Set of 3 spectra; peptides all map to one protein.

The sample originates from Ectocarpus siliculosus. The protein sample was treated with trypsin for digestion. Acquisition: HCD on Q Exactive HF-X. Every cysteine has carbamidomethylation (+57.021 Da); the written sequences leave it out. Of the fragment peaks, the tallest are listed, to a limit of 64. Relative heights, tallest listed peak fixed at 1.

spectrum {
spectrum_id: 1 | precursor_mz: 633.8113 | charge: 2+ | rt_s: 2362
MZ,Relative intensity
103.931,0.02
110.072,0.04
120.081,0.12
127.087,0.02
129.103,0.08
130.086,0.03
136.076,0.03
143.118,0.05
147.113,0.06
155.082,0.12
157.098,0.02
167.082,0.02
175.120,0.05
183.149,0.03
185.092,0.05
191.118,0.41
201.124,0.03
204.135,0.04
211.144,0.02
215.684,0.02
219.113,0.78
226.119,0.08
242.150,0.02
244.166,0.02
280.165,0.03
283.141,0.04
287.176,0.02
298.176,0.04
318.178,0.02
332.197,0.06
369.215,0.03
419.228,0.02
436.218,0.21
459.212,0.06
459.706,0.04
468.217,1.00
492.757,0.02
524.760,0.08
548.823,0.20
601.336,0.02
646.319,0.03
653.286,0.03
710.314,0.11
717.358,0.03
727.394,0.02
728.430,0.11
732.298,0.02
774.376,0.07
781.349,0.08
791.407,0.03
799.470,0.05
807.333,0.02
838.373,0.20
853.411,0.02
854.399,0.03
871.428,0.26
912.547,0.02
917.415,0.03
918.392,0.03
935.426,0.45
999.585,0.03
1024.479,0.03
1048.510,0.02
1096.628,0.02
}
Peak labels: y1 +K (147.11), y2 +G (204.14), y3 +N (318.18), y4 +T (419.23), y7 +GSM(+15.99) (710.31), y8 +A (781.35), y9 +G (838.37), y10 +P (935.43), y10++ (468.22), y11 +L (1048.51), y11++ (524.76), b2 +AF (219.11), b3 +L (332.20), y1-H2O (129.10), y1-NH3 (130.09), y7-CH4SO (646.32), y8-CH4SO (717.36), y9-CH4SO (774.38), y10-CH4SO (871.43), y10-H2O (917.42), y10-NH3 (918.39), y10-CH4SO++ (436.22), y10-H2O++ (459.21), y10-NH3++ (459.71), y11-CH4SO++ (492.76), a2 (191.12), internal PG-CO (127.09), internal PG (155.08), internal LP-CO (183.15), internal LP (211.14), internal PGA (226.12), internal PGAG (283.14), F immonium (120.08)
Sequence: AFLPGAGSM(+15.99)TNGK
Certainty: secure, 99%
Could also be: none
Likely interfering peptide: GLPSLAPVKQEK (2+), giving y6 (728.43), y7 (799.47), y8 (912.55), y9 (999.59)

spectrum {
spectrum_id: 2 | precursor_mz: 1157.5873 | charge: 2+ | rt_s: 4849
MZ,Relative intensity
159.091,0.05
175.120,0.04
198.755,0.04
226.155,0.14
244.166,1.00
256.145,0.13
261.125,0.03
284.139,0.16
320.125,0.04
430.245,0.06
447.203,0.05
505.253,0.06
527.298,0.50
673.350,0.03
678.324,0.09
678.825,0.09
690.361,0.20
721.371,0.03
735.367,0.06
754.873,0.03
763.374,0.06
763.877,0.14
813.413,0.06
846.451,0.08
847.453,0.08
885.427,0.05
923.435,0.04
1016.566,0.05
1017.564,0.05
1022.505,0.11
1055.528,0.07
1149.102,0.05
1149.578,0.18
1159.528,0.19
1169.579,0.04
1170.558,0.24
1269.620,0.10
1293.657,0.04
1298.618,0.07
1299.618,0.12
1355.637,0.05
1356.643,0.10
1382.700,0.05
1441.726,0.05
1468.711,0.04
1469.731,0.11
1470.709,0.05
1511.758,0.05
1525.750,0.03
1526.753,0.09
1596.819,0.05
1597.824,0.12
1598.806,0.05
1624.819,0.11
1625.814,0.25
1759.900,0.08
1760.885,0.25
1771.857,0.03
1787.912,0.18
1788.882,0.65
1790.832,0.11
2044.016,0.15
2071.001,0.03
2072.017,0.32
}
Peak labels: y2 +PK (244.17), y3 +W (430.25), y4 +P (527.30), y5 +Y (690.36), y7 +GV (846.45), y9 +GI (1016.57), b4 (505.25), b6 +PA (673.35), b8 +SY (923.44), b9 +V (1022.51), b10 +F (1169.58), b11 +E (1298.62), b12 +G (1355.64), b12++ (678.32), b13 +I (1468.71), b14 +G (1525.75), b14++ (763.37), b15 +V (1624.82), b18 +YPW (2071.00), y2-H2O (226.16), b14-NH3++ (754.87), b16-H2O++ (885.43), a15 (1596.82), internal YPW (447.20), W immonium (159.09), b12++ isotope (678.83), y7 isotope (847.45), y9 isotope (1017.56)
Sequence: RYNAPASYVFEGIGVYPWPK
Certainty: secure, 99%
Could also be: none

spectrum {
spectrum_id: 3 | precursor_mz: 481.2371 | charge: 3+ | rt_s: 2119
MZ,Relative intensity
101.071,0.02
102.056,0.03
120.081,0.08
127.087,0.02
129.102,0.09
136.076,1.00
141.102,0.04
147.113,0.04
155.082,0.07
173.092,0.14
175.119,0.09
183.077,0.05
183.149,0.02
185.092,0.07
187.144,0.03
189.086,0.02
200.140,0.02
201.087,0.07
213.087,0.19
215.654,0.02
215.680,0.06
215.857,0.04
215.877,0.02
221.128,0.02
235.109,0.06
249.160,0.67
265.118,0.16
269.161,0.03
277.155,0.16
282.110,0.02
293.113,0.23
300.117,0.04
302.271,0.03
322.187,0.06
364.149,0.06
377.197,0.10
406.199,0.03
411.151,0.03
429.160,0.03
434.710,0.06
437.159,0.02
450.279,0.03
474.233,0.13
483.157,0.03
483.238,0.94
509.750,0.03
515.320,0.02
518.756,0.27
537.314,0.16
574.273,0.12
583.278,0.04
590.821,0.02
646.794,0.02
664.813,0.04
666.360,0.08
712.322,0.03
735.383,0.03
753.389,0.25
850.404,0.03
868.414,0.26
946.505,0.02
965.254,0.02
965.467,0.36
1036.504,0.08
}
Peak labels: y1 +R (175.12), y2 +F (322.19), y3 +K (450.28), y4 +S (537.31), y4++ (269.16), y5 +E (666.36), y6 +S (753.39), y6++ (377.20), y7 +D (868.41), y7++ (434.71), y8 +P (965.47), y8++ (483.24), y9 +A (1036.50), y9++ (518.76), y10++ +E (583.28), y11++ +Y (664.81), b2 +LY (277.16), b3 +E (406.20), y6-H2O (735.38), y7-H2O (850.40), y8-H2O++ (474.23), y9-H2O++ (509.75), y10-H2O++ (574.27), a2 (249.16), internal EA-CO (173.09), internal EA-H2O (183.08), internal PD-CO (185.09), internal EA (201.09), internal PD (213.09), internal YE-CO (265.12), internal PDS-H2O (282.11), internal YE (293.11), internal PDS (300.12), internal YEA (364.15), internal PDSE (429.16), E immonium (102.06), F immonium (120.08), Y immonium (136.08)
Sequence: LYEAPDSESKFR
Certainty: secure, 99%
Could also be: none

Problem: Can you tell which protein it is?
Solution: Uncharacterized protein (Esi_0103_0021, D8LCE7).

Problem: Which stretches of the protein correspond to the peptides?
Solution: RYNAPASYVFEGIGVYPWPK (62-81), LYEAPDSESKFR (82-93), AFLPGAGSMTNGK (94-106).

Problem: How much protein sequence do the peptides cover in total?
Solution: Coverage = 45/430 residues = 10%.